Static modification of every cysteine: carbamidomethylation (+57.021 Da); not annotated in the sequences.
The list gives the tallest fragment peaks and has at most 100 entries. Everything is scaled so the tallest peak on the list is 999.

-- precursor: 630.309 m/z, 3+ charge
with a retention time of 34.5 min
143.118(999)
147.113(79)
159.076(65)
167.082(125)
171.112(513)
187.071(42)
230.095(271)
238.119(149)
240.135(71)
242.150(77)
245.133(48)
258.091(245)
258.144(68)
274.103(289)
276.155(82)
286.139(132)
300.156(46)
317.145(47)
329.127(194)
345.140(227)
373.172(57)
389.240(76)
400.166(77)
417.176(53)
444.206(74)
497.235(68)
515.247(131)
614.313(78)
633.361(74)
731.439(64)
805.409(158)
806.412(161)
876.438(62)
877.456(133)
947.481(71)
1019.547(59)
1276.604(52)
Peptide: AVASDAVPCAAAGDIMLEK
Confidence: 99%
Could also be: none
Modified residues: only the fixed ones
Bond coverage: 12 of 18
Observed mass: 1887.905 Da
Order not fixed by the main ion series: A1-V2, S4-D5, P8-A10, G13-D14, I15-M16
Fragment ions: [(143.118, "a2"), (147.113, "y1"), (159.076, "AS internal"), (171.112, "b2"), (187.071, "DA internal"), (230.095, "PC-CO internal"), (242.150, "b3"), (245.133, "IM internal"), (258.091, "PC internal"), (258.144, "y2-H2O"), (274.103, "ASD internal"), (276.155, "y2"), (286.139, "DAV internal"), (329.127, "PCA internal"), (345.140, "ASDA internal"), (373.172, "VASD internal"), (389.240, "y3"), (400.166, "PCAA internal"), (417.176, "GDIM internal"), (444.206, "b5"), (497.235, "b6-H2O"), (515.247, "b6"), (614.313, "b7"), (633.361, "y5"), (805.409, "y7"), (806.412, "y7 isotope"), (876.438, "y8"), (947.481, "y9")]

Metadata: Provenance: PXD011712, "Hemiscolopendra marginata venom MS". The sample analysed here came from Hemiscolopendra marginata. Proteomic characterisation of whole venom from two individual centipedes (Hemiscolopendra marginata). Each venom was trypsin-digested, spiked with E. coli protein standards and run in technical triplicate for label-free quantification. Experimental condition: material: whole venom; treatment: spiked with E. coli protein standards. Protein digestion was performed with trypsin. The peptides were measured on Q Exactive.